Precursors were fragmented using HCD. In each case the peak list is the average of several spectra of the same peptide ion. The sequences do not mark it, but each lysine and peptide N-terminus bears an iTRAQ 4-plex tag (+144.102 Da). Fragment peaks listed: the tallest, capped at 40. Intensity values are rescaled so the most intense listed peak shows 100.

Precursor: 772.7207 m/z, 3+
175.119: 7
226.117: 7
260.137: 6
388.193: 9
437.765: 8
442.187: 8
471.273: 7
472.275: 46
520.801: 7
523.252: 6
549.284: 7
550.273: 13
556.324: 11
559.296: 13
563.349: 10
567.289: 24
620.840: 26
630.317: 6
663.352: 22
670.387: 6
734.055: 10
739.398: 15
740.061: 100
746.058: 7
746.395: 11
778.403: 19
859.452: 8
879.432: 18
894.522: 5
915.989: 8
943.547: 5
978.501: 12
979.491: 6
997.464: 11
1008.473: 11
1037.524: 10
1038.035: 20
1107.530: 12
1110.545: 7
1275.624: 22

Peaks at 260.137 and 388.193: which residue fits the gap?
Delta = 128.056; match: glutamine (Q) (residue mass 128.059).

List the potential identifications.
DQITKS(+79.97)PAEVTDIGFGNR - 99%

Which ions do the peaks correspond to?
740.06: parent-H3PO4+++, 472.28: b6-H3PO4++, 620.84: b9-H3PO4++, 663.35: y6, 1275.62: y12, 879.43: y8, 550.27: y5, 978.50: y9, 556.32: b8-H3PO4++, 388.19: b2, 437.77: b5++, 915.99: y16-H3PO4++, 859.45: y15-H3PO4++, 175.12: y1, 520.80: b7-H3PO4++, 260.14: b1, 979.49: y9 isotope, 943.55: b6-H3PO4

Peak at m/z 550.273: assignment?
You are looking at y5 at m/z 550.273, which corresponds to the last 5 residues (GFGNR), charge 1+.

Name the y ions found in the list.
y1, y5, y6, y8, y9 and y12.

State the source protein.
Tyrosine-protein phosphatase non-receptor type 12 (Ptpn12, P35831), residues 743 to 760.